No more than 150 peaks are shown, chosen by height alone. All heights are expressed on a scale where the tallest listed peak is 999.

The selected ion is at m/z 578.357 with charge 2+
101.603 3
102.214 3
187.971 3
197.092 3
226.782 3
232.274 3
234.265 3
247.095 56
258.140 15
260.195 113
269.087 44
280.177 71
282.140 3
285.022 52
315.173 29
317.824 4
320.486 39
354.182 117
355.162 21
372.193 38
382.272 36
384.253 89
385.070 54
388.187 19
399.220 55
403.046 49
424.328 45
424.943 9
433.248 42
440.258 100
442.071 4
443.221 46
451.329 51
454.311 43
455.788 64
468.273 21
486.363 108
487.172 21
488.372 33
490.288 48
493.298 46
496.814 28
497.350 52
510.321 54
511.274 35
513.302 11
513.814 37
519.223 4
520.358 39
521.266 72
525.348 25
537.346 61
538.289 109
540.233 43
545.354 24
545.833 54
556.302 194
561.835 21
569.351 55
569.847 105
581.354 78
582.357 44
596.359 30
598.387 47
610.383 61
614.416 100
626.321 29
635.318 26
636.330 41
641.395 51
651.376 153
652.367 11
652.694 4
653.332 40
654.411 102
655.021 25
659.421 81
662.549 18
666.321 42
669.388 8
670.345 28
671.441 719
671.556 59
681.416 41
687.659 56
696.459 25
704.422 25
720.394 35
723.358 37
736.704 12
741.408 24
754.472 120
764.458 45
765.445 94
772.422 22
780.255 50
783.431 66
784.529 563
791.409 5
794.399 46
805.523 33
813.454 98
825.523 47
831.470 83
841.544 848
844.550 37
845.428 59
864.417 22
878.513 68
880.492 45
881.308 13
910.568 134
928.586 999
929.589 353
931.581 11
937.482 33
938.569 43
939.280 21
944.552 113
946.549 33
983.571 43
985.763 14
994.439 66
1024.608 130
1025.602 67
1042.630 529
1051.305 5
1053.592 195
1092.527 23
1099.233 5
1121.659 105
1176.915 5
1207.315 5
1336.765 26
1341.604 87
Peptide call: LNSGLGQLILK
Conf.: 99%
Calculated monoisotopic mass: 1154.7023 Da
Intensity explained: 54%
Cleavages seen: 9 of 10
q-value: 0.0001
Residues whose order the peaks leave open: L10-K11
Interpreted peaks:
  260.195 y2
  354.182 b4-H2O
  355.162 b4-NH3
  372.193 b4
  384.253 y7-NH3(2+)
  455.788 y9-H2O(2+)
  486.363 y4
  513.302 y10-NH3(2+)
  569.351 prec-H2O(2+)
  569.847 prec-NH3(2+)
  614.416 y5
  653.332 b7-NH3
  654.411 y6-NH3
  670.345 b7
  671.441 y6
  783.431 b8
  784.529 y7
  841.544 y8
  878.513 b9-H2O
  910.568 y9-H2O
  928.586 y9
  929.589 y9 13C
  1024.608 y10-H2O
  1042.630 y10

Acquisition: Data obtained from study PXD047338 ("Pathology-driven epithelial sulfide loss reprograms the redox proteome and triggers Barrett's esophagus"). Sample from Homo sapiens. Conditions of this sample: material: esophageal biopsy. Proteolytic enzyme: trypsin. What were the spectra measured on? timsTOF Pro 2.